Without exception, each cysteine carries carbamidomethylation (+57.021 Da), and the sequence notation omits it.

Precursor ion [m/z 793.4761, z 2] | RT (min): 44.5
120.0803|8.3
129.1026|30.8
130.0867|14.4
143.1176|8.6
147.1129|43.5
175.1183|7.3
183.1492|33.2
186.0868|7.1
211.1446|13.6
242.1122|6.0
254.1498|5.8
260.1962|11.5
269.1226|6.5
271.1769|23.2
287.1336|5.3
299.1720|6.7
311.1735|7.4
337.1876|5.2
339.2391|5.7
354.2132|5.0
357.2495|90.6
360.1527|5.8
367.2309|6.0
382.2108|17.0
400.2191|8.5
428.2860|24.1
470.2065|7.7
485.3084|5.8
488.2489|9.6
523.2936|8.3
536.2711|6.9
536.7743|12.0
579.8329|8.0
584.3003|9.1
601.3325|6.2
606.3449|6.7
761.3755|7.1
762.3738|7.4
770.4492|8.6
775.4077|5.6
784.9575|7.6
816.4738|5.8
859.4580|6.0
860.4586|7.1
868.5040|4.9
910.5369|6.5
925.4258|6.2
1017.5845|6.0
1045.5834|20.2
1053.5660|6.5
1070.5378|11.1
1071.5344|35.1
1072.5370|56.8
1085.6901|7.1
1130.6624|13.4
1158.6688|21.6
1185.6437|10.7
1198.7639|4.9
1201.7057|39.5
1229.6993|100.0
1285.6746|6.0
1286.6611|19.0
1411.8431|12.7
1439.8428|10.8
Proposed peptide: GTTQLLRFQLAPIK
Estimated confidence: 98%
Mods: none | Molecular formula: C73H124N20O19 | Calculated mass: 1584.9352 Da | Error: +1.6 ppm | Intensity explained: 59% | Backbone bonds with an ion: 8 of 13 | Observed mass: 1584.938 Da | Order not fixed by the main ion series: G1-Q4, L6-R7, F8-Q9
Peaks accounted for: 147.1129 is y1 | 260.1962 is y2 | 357.2495 is y3 | 428.2860 is y4 | 1085.6901 is y9 | 1198.7639 is y10 | 770.4492 is b7 | 1045.5834 is b9 | 523.2936 is b9 2+ | 1158.6688 is b10 | 579.8329 is b10 2+ | 1229.6993 is b11 | 1439.8428 is b13 | 129.1026 is y1-H2O | 130.0867 is y1-NH3 | 339.2391 is y3-H2O | 242.1122 is b3-H2O | 606.3449 is b11-H2O 2+ | 1017.5845 is a9 | 1130.6624 is a10 | 1201.7057 is a11 | 1411.8431 is a13 | 784.9575 is p-NH3 2+ | 183.1492 is internal PI-CO | 211.1446 is internal PI | 120.0803 is Imm-F

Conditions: Sample details: run type: standard. The fragments were produced by HCD. No biological sample was used; the peptides were synthesised.